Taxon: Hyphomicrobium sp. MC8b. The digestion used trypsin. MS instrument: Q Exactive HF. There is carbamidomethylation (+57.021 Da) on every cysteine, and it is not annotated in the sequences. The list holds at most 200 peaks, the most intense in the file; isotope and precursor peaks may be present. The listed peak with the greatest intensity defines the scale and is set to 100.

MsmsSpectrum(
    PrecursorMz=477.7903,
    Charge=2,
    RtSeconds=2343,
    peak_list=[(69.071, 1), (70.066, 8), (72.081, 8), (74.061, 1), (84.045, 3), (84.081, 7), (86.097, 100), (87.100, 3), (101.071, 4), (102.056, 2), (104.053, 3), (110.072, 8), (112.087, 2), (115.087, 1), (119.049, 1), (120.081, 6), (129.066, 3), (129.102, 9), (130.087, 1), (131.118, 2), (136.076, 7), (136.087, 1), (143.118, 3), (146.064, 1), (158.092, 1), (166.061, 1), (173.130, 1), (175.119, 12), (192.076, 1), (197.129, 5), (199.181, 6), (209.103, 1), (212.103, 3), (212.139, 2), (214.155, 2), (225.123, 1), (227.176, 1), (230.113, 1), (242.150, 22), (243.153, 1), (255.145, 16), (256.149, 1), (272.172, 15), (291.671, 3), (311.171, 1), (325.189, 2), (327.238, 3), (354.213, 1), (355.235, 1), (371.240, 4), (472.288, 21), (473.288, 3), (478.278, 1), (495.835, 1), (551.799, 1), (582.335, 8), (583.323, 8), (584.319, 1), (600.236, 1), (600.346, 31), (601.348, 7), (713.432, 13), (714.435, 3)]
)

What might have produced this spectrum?
* AGLIQTVPR	99%

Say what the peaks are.
imm(P) at 70.07 | imm(V) at 72.08 | imm(T) at 74.06 | imm(Q-NH3) at 84.05 | imm(L/I) at 86.10 | imm(L/I) iso1 at 87.10 | a2 at 101.07 | imm(R-NH3) at 112.09 | b2 at 129.07 | y1-NH3 at 158.09 | y1 at 175.12 | int. VP at 197.13 | int. LI-CO at 199.18 | int. QT-H2O at 212.10 | a3 at 214.16 | int. LI at 227.18 | int. QT at 230.11 | b3 at 242.15 | b3 iso1 at 243.15 | y2-NH3 at 255.15 | y2-NH3 iso1 at 256.15 | y2 at 272.17 | y5-H2O++ at 291.67 | a4 at 327.24 | y3-NH3 at 354.21 | b4 at 355.24 | y3 at 371.24 | y4 at 472.29 | y4 iso1 at 473.29 | y5-H2O at 582.34 | y5-NH3 at 583.32 | y5 at 600.35 | y5 iso1 at 601.35 | y6 at 713.43 | y6 iso1 at 714.44

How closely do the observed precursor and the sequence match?
Expected m/z 477.7902; deviation +0.2 ppm.

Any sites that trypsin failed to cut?
No missed cleavages.

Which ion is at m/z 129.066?
m/z 129.066 corresponds to b2, i.e. the first 2 residues (AG), charge 1+.